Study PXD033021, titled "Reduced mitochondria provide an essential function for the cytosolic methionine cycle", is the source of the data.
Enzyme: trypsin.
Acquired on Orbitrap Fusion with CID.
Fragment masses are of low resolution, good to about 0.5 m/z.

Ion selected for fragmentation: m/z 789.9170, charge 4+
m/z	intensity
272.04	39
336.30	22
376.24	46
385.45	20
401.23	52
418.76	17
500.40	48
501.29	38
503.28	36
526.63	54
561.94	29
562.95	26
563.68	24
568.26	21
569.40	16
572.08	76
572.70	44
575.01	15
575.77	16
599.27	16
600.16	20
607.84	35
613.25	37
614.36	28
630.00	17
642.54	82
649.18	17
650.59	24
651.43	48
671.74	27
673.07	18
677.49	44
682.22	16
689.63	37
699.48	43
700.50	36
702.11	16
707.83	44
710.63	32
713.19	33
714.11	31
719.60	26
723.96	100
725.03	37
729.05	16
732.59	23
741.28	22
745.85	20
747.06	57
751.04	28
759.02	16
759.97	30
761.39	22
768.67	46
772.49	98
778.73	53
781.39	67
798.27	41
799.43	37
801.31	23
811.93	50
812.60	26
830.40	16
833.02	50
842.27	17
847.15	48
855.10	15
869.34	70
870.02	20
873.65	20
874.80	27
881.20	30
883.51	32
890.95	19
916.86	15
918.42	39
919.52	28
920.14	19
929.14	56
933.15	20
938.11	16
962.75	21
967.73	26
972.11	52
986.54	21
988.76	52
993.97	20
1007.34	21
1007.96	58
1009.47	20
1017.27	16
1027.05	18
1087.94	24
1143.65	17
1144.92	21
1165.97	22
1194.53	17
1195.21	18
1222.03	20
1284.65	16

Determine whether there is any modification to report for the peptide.
Yes, list a TMT 6/10/11-plex tag on the N-terminus, carbamidomethylation on C2 and carbamidomethylation on C8.

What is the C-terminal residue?
The residue is arginine (R).

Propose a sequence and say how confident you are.
(tmt)-LC(cam)PVVANC(cam)ASYAEPLWEGVVVLVEPR
Probability correct: 99%

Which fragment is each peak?
y2+ 272.04; y3+ 401.23; y4+ 500.40; b2+ 503.28; y5+ 613.25; b4+ 699.48; y13++ 747.06; y14++ 811.93; b13++ 833.02; y15++ 847.15; b15++ 938.11; y9+ 967.73; y17++ 972.11; y18++ 1007.96; y19++ 1087.94; b8+ 1143.65; y20++ 1144.92; b10-NH3+ 1284.65

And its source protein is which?
Phthiocerol synthesis polyketide synthase type I PpsE (PAPYR_3712, A0ABQ8ULC0), residues 187 to 212 (not unique: other genes encoding it, 1).

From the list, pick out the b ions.
b2, b4, b8, b13 and b15.

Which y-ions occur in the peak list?
y2, y3, y4, y5, y9, y13, y14, y15, y17, y18, y19 and y20.

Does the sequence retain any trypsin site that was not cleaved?
No, none.